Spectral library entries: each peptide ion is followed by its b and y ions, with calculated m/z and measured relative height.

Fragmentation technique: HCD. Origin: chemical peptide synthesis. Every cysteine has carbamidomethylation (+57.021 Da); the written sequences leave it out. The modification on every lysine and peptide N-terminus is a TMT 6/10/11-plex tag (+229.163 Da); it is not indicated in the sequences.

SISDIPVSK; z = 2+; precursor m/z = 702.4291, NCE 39
317.202 24 b(1)
376.276 13 y(1)
430.286 10 b(2)
463.308 25 y(2)
517.318 6 b(3)
562.376 4 y(3)
632.345 100 b(4)
659.429 59 y(4)
745.429 20 b(5)
772.513 14 y(5)
842.482 4 b(6)
887.540 2 y(6)
941.551 3 b(7)
974.572 6 y(7)
1087.656 3 y(8)

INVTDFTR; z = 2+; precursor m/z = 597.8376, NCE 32
175.119 27 y(1)
343.254 18 b(1)
423.235 82 y(3)
457.297 18 b(2)
556.366 18 b(3)
657.413 9 b(4)
772.440 100 b(5)
852.421 27 y(7)
919.509 18 b(6)
1020.556 9 b(7)

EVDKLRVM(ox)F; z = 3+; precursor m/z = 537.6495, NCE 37
166.086 22 y(1)
313.122 8 y(2)
359.213 24 b(1)
458.281 16 b(2)
465.787 100 b(4)++
519.820 22 y(6)++
522.329 64 b(5)++
573.308 82 b(3)
600.379 8 b(6)++
626.868 6 y(8)++

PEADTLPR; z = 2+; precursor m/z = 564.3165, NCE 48
175.119 68 y(1)
272.172 80 y(2)
385.256 14 y(3)
456.266 41 b(2)
486.303 92 y(4)
527.303 21 b(3)
601.330 4 y(5)
642.330 100 b(4)
672.367 14 y(6)
743.377 24 b(5)
801.410 4 y(7)
856.461 1 b(6)

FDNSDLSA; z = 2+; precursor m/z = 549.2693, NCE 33
177.087 22 y(2)
377.239 3 b(1)
492.266 8 b(2)
606.308 8 b(3)
693.341 6 b(4)
808.367 100 b(5)
921.452 12 b(6)

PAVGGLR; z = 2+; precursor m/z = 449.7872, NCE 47
175.119 100 y(1)
398.260 66 b(2)
402.246 12 y(4)
497.328 17 b(3)
501.314 11 y(5)
554.350 37 b(4)
572.352 8 y(6)
611.371 33 b(5)